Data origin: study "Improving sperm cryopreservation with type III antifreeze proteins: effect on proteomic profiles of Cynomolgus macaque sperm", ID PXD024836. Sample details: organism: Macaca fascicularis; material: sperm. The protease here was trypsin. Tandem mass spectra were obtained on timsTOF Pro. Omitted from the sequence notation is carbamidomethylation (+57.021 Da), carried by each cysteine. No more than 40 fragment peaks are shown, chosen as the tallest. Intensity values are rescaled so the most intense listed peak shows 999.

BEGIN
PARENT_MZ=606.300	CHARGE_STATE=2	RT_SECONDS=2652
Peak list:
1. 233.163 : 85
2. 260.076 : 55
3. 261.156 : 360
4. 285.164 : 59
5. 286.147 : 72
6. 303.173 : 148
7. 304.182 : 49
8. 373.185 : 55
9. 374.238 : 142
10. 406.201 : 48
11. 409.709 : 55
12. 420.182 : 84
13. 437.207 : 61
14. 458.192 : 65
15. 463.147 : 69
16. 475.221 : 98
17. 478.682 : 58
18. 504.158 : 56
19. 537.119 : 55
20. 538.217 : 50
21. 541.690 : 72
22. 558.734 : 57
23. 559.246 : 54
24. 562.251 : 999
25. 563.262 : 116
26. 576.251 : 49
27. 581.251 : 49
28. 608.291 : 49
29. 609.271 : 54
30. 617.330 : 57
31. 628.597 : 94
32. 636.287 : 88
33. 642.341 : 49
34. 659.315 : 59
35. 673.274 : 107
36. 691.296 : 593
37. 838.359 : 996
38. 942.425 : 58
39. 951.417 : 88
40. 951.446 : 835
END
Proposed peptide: LFLFESGDQR
Confidence: firm
Lower-ranked matches: none found
Modifications: none | Calculated mass: 1210.5982 Da | Intensity explained: 73% | Observed mass: 1210.585 Da
Ions assigned: y2 = 303.173 | y4 = 475.221 | y5 = 562.251 | y6 = 691.296 | y7 = 838.359 | y8 = 951.446 | b2 = 261.156 | b3 = 374.238 | y2-H2O = 285.164 | y2-NH3 = 286.147 | y4-NH3 = 458.192 | y6-H2O = 673.274 | a2 = 233.163